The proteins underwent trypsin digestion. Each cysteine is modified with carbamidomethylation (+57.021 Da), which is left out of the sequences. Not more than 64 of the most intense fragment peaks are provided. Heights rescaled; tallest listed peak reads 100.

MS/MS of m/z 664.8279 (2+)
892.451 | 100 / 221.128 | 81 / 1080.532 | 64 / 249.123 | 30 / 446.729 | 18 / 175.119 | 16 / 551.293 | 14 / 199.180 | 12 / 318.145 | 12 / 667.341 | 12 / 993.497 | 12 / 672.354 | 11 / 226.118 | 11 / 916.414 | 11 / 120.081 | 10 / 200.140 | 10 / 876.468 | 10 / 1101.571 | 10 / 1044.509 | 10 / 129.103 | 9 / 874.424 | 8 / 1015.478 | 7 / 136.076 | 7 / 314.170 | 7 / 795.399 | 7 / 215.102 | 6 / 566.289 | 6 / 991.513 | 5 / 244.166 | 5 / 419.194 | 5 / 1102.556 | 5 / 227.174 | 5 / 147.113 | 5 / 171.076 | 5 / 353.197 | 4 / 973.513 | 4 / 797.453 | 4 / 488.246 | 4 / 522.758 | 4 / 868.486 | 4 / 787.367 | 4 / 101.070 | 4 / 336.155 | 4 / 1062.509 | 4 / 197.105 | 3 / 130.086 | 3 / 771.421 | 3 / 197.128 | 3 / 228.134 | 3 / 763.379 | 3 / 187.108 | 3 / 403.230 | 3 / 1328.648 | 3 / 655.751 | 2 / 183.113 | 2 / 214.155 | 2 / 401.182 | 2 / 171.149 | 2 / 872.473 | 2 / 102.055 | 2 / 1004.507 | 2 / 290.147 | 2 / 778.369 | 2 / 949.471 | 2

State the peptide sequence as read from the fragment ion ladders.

The neutral mass of the precursor (m/z 664.8279, 2+) is 1327.641 Da.

Here is the y series, read from the C-terminus and starting from water plus a proton (19.018):
y1 175.119: +156.101 = R
y2 290.147: +115.028 = D
y3 403.230: +113.083 = L/I
y4 566.289: +163.059 = Y
y5 667.341: +101.052 = T
y6 795.399: +128.058 = Q
y7 892.451: +97.052 = P
y8 993.497: +101.046 = T
y9 1080.532: +87.035 = S
Last y ion to MH+: 248.12 = maybe F + T; order not shown

Reading from the N-terminal end, the b series starts at a proton (1.007):
b2 249.123: +248.116 = maybe F + T; order not shown
b3 336.155: +87.032 = S

Sequence with mass gaps: {248.116}STPQTYLDR. L stands for leucine or isoleucine, which have the same mass.

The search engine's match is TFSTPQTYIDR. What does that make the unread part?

TF weighs 248.116, for the gap of 248.116.
Total: 1327.641 Da calculated, 1327.641 Da from the precursor.

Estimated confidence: firm, 99%
Peak identities: imm(Q) (101.070) | imm(F) (120.081) | imm(Y) (136.076) | y1 (175.119) | a2 (221.128) | int(PQ) (226.118) | b2 (249.123) | y2 (290.147) | b3-H2O (318.145) | b3 (336.155) | y3 (403.230) | b4-H2O (419.194) | y7^2 (446.729) | y8-H2O^2 (488.246) | y4 (566.289) | y5 (667.341) | y6-NH3 (778.369) | y6 (795.399) | y7 (892.451) | y8 (993.497) | y9 (1080.532) | precursor (1328.648)
Likely co-fragmented peptide: LIETTVPEEAVK [z=2] - y1 (147.113) | b2 (227.174) | y6 (672.354) | y7 (771.421) | y8 (872.473) | y9 (973.513) | y10 (1102.556)